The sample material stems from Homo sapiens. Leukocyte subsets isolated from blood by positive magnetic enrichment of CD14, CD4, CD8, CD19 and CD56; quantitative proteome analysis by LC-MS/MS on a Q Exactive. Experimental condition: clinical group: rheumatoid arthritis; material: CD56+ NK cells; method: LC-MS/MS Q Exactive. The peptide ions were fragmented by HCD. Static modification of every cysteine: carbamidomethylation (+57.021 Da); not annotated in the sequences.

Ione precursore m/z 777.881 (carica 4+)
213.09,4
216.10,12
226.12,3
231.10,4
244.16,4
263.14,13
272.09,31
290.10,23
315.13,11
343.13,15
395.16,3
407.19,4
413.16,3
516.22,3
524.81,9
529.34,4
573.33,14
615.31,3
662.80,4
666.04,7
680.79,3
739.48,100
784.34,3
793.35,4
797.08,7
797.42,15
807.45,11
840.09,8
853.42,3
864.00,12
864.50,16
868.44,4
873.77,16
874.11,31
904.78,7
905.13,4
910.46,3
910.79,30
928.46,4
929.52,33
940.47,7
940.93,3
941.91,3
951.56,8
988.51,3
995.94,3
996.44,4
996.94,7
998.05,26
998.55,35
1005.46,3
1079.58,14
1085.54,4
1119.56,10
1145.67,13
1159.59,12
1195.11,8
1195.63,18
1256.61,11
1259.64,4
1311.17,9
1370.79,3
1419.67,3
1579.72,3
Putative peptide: SDSAQTEACYHMLSRPQPPPDPLLLQR via the M+1 peak (0.90)
Modifications: only the fixed ones; Molecular formula: C133H211N39O43S2; Calculated monoisotopic mass: 3106.4964 Da; Matched intensity: 69%; Bonds covered: 16 of 26; Protein's organism: Homo sapiens; Precursor neutral mass: 3107.495 Da (M+1 peak)
Ion assignments:
* 529.34 = y4+
* 739.48 = y6+ +PL
* 951.56 = y8+ +PD
* 524.81 = y9++ +P
* 1145.67 = y10+ +P
* 573.33 = y10++
* 1370.79 = y12+ +PQ
* 807.45 = y14++ +SR
* 864.00 = y15++ +L
* 929.52 = y16++ +M
* 998.05 = y17++ +H
* 1079.58 = y18++ +Y
* 1159.59 = y19++ +C
* 1195.11 = y20++ +A
* 797.08 = y20+++
* 1259.64 = y21++ +E
* 840.09 = y21+++
* 873.77 = y22+++ +T
* 290.10 = b3+ +SDS
* 272.09 = b3-H2O+
* 343.13 = b4-H2O+
* 213.09 = internal PD
* 226.12 = internal PQ
* 231.10 = internal TE
* 407.19 = internal PPPD
* 797.42 = y20+++ isotope
* 864.50 = y15++ isotope
* 874.11 = y22+++ isotope
* 998.55 = y17++ isotope